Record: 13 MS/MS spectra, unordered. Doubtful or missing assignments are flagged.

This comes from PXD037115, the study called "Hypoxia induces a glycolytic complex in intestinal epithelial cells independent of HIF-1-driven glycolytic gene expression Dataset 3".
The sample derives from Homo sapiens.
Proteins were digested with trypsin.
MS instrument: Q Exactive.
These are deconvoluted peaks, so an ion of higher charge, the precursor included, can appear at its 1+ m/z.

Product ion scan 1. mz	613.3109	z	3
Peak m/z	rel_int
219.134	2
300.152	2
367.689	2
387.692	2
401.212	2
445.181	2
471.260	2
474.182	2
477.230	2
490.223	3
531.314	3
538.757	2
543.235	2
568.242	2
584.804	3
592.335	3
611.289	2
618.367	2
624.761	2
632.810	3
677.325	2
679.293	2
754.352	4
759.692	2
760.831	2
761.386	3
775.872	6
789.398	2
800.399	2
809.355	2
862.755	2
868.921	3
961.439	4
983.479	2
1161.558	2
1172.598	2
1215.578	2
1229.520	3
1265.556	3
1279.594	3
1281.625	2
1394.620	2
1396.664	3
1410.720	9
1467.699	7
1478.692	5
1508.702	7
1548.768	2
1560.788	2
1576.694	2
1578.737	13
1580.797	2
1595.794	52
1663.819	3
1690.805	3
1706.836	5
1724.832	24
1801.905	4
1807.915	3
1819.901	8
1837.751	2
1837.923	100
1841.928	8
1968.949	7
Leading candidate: unknown
Measured neutral mass: 1836.911 Da

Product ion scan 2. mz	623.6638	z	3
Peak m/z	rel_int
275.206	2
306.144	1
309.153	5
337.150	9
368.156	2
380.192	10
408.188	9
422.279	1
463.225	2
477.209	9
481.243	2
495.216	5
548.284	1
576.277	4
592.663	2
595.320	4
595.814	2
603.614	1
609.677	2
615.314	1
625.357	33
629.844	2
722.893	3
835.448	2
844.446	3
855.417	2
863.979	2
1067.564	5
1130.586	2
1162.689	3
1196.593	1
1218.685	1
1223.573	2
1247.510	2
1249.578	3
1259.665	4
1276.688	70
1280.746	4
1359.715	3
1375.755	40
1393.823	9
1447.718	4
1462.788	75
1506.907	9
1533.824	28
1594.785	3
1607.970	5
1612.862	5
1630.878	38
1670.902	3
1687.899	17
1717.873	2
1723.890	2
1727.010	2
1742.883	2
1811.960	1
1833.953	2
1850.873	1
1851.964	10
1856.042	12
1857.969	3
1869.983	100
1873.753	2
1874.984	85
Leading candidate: none found
Measured neutral mass: 1867.970 Da

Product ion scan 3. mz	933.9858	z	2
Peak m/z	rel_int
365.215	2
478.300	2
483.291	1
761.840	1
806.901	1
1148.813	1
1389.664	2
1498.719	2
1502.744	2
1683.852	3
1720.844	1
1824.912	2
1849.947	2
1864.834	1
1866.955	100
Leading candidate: LAALNPESNTAGLDIFAK plus a sodium ion in place of a proton (+21.982 Da), site not determined
Assignment confidence: 40%
Measured neutral mass: 1865.957 Da
Annotated peaks: 1866.96 [prec]; 1502.74 [b15]; 1389.66 [b14]; 1498.72 [y14]; 478.30 [y4]; 365.22 [y3]; 1720.84 [b17]; 483.29 [b5]

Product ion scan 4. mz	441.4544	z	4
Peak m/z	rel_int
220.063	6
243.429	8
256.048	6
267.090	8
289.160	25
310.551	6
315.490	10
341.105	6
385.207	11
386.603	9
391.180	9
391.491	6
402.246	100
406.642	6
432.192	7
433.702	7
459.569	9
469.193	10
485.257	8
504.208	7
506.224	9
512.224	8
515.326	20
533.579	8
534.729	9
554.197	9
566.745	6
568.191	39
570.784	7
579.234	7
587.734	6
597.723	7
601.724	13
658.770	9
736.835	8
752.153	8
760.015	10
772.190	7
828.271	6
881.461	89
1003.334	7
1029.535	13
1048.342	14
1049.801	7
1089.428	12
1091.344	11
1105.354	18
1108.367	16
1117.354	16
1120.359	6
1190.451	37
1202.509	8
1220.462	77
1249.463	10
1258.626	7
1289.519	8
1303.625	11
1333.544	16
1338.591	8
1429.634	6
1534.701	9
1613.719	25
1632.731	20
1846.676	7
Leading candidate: MPC(+57.02)TEDYLSLILNR with a potassium ion in place of a proton (+37.956 Da) (unlocalised)
Assignment confidence: 40%
Measured neutral mass: 1761.788 Da
Annotated peaks: 402.25 [y3]; 1613.72 [y13-H2O]; 289.16 [y2]; 515.33 [y4]; 1117.35 [b9-H2O]; 1048.34 [b8]; 1534.70 [y12]; 772.19 [b6]

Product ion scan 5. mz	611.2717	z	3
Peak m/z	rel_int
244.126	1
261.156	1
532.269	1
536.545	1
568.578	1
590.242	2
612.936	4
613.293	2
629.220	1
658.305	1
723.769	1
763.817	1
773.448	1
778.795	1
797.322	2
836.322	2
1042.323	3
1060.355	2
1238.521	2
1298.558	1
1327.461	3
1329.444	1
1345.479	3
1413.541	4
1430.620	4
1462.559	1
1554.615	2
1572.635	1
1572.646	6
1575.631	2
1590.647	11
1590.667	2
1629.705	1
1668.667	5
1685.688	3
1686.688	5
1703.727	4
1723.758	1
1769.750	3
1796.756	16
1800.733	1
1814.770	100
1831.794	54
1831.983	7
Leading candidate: QLC(+57.02)DNAGFDATNILNK with a calcium ion in place of two protons (+37.947 Da) (unlocalised)
Assignment confidence: 90%
Protein: T-complex protein 1 subunit eta (CCT7, Q99832)
Location: 448-463
Measured neutral mass: 1830.793 Da
Annotated peaks: 1831.79 [prec]; 1590.65 [y14]; 1572.65 [y14-H2O]; 1686.69 [y15-NH3]; 1668.67 [b15-NH3]; 1430.62 [y13]; 1703.73 [y15]; 1685.69 [b15]; 1042.32 [b9-NH3]; 1327.46 [b12-H2O]; 1345.48 [b12]; 1554.62 [b14-NH3]; 773.45 [y7]; 658.31 [y12²⁺]; 1298.56 [y12-NH3]; 261.16 [y2]; 244.13 [y2-NH3]

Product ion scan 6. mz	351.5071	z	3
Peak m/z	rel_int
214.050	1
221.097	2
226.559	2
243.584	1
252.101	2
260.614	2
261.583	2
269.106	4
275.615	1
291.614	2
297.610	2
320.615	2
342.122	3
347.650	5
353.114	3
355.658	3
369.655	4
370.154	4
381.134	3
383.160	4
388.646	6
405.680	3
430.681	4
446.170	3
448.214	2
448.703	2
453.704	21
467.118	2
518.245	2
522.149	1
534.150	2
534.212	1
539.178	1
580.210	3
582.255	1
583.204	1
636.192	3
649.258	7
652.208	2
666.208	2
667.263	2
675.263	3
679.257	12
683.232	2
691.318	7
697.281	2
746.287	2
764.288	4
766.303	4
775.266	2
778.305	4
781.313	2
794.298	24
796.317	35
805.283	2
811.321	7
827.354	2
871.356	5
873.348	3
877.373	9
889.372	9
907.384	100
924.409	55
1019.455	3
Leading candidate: KLNESQAPK with a calcium ion in place of two protons (+37.947 Da) (unlocalised)
Assignment confidence: 75%
Measured neutral mass: 1051.499 Da
Annotated peaks: 907.38 [y8-NH3]; 924.41 [y8]; 794.30 [y7-NH3]; 453.70 [b8²⁺]; 889.37 [b8-NH3]; 811.32 [y7]; 369.66 [b6²⁺]; 697.28 [y6]

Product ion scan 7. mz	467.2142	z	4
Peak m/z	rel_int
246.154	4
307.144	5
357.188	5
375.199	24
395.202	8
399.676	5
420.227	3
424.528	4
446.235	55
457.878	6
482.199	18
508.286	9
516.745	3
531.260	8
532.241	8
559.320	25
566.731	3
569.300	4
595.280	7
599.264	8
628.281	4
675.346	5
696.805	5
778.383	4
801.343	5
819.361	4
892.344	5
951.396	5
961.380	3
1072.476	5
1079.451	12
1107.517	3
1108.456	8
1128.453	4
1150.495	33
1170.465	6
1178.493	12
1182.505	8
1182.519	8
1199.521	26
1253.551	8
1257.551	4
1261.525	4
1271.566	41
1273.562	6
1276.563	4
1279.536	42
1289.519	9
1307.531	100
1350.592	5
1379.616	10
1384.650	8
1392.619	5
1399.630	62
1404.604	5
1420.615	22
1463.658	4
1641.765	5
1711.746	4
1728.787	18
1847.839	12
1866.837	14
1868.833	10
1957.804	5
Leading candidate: HSQEIAQFQAELAEAR plus a calcium ion in place of two protons (+37.947 Da), site not determined
Assignment confidence: 90%
Protein: Golgin subfamily A member 3 (GOLGA3, Q08378)
Location: 1247-1262
Measured neutral mass: 1864.828 Da
Annotated peaks: 1307.53 [b11]; 446.24 [y4]; 1279.54 [a11]; 1271.57 [y11]; 559.32 [y5]; 375.20 [y3]; 1420.62 [b12]; 1728.79 [y15]; 482.20 [b4]; 1289.52 [b11-H2O]; 1384.65 [y12]; 1253.55 [y11-H2O]; 1182.52 [y10-H2O]; 595.28 [b5]; 357.19 [y3-H2O]; 1072.48 [y9]; 1392.62 [a12]; 1641.77 [y14]; 246.15 [y2]; 1711.75 [y15-NH3]

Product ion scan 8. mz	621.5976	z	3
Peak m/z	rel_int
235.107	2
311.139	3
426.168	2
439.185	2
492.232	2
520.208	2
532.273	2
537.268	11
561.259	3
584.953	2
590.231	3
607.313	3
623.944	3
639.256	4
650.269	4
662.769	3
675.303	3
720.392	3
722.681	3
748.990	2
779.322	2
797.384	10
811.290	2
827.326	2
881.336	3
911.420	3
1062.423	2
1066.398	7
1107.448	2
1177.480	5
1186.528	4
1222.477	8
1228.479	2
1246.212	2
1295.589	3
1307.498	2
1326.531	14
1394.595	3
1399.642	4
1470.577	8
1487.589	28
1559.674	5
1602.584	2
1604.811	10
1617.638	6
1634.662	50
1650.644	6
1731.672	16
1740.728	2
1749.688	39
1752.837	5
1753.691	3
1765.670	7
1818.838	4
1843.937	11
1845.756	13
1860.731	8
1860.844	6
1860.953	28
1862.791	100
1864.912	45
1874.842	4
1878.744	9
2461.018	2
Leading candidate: IDFYFDENPYFENK and a sodium ion in place of a proton (+21.982 Da), position not fixed by the fragments
Assignment confidence: 90%
Measured neutral mass: 1861.771 Da
Annotated peaks: 1634.66 [y12]; 1749.69 [y13]; 1487.59 [y11]; 1731.67 [y13-H2O]; 1326.53 [b10]; 537.27 [y4]; 797.38 [y6]; 1470.58 [y11-NH3]; 1066.40 [b8]; 1617.64 [y12-NH3]; 1177.48 [y9]; 662.77 [y10²⁺]; 911.42 [y7]; 1307.50 [y10-NH3]

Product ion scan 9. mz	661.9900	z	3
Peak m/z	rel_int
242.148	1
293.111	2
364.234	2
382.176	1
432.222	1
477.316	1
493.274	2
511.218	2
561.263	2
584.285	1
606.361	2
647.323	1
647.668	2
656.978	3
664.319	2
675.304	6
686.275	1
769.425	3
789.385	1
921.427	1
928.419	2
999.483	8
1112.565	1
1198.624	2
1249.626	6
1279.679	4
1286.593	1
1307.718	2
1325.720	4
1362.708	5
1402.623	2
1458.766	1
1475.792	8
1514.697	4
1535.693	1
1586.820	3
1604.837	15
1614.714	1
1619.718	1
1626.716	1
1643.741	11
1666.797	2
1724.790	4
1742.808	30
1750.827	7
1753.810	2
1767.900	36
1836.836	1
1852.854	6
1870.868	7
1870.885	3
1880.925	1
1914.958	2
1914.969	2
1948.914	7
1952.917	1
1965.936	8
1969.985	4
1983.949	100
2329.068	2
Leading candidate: LQVELDNVTGLLSQSDSK plus a calcium ion in place of two protons (+37.947 Da), site not determined
Assignment confidence: 25%
Measured neutral mass: 1982.948 Da
Annotated peaks: 1983.95 [prec]; 1742.81 [y16]; 1643.74 [y15]; 1870.87 [y17]; 1750.83 [b16]; 1852.85 [y17-H2O]; 1724.79 [y16-H2O]; 1514.70 [y14]; 242.15 [b2]; 1286.59 [y12]; 1626.72 [y15-NH3]

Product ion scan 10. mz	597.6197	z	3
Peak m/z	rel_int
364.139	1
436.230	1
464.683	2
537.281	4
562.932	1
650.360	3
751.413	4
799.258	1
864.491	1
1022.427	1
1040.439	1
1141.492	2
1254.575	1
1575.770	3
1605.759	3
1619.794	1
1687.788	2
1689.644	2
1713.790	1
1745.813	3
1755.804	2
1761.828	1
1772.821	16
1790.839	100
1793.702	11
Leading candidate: NASEMIDKLTLTFNR with a calcium ion in place of two protons (+37.947 Da); the site is not settled
Assignment confidence: 40%
Measured neutral mass: 1789.837 Da
Annotated peaks: 1790.84 [prec]; 537.28 [y4]; 751.41 [y6]; 650.36 [y5]; 1605.76 [y13]; 1141.49 [b10]; 1022.43 [b9-H2O]; 799.26 [b7]; 864.49 [y7]; 1040.44 [b9]; 1254.58 [b11]; 436.23 [y3]

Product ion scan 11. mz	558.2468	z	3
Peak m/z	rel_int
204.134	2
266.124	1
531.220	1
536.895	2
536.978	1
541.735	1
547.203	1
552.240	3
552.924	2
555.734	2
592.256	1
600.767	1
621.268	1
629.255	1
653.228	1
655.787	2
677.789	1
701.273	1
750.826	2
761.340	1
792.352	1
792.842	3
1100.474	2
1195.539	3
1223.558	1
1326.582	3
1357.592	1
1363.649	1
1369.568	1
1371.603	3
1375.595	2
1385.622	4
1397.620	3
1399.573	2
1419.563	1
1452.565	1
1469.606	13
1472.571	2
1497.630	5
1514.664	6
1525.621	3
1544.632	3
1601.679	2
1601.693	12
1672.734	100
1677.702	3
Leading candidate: no peptide assigned
Measured neutral mass: 1671.719 Da

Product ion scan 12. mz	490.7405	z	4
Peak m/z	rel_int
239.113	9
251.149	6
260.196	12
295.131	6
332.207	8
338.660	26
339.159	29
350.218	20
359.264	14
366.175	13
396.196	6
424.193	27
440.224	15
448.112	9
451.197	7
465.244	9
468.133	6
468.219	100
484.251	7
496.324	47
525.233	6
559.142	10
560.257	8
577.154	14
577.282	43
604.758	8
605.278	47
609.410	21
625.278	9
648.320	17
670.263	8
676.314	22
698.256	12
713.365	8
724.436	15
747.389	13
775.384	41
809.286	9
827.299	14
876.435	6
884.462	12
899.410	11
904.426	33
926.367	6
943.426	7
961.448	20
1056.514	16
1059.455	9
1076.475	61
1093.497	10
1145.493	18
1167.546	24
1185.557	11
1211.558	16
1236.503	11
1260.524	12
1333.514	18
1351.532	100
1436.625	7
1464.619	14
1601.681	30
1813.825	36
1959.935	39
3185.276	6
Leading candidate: QQT(-18.01)QHAVEGDC(+57.02)DIHVLK
Assignment confidence: 80%
Measured neutral mass: 1958.933 Da
Annotated peaks: 468.22 [b4]; 1351.53 [b12]; 1076.48 [b10]; 496.32 [y4]; 605.28 [b5]; 577.28 [a5]; 775.38 [b7]; 1959.94 [prec]; 1813.83 [b16]; 904.43 [b8]; 1601.68 [b14]; 338.66 [b6²⁺]; 1167.55 [y10-H2O]; 676.31 [b6]; 609.41 [y5]; 961.45 [b9]; 350.22 [internal IHV]; 1333.51 [b12-H2O]; 648.32 [a6]; 1056.51 [y9]; 724.44 [y6]; 440.22 [a4]; 359.26 [y3]; 1464.62 [b13]; 747.39 [a7]; 366.18 [internal DIH]; 884.46 [y7]; 260.20 [y2]; 1185.56 [y10]; 1236.50 [b11]; 448.11 [internal GDC(+57.02)D]; 239.11 [b2-H2O]; 1059.46 [b10-NH3]; 465.24 [internal DIHV]; 451.20 [b4-NH3]; 1436.63 [a13]; 251.15 [internal IH]; 876.44 [a8]

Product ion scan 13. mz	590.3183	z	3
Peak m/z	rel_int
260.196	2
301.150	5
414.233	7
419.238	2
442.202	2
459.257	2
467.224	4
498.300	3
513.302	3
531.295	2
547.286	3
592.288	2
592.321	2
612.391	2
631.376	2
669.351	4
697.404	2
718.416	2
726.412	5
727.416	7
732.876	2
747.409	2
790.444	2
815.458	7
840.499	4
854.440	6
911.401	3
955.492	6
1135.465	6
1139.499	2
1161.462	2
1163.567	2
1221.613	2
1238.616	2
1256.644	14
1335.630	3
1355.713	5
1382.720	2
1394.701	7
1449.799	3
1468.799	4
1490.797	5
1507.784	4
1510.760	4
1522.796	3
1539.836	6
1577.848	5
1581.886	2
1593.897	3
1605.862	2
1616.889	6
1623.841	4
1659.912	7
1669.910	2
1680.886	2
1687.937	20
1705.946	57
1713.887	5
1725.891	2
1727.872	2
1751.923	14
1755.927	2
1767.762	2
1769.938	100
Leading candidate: TQAIVC(+57.02)Q(+0.98)QLDLTHLK
Assignment confidence: 60%
Next best: TQAIVC(+57.02)QQ(+0.98)LDLTHLK (confidence 30%); TQAIVC(+57.02)QQLDLTHLK with an M+1 precursor (confidence 5%)
Protein: ATP-binding cassette sub-family E member 1 (ABCE1, P61221)
Location: 196-210
Measured neutral mass: 1767.933 Da
Annotated peaks (top candidate): 1256.64 [y10]; 414.23 [b4]; 1539.84 [y13]; 1355.71 [y11]; 301.15 [b3]; 726.41 [y6]; 1468.80 [y12]; 669.35 [y11-H2O²⁺]; 498.30 [y4]; 513.30 [b5]; 1522.80 [y13-NH3]; 1238.62 [y10-H2O]; 260.20 [y2]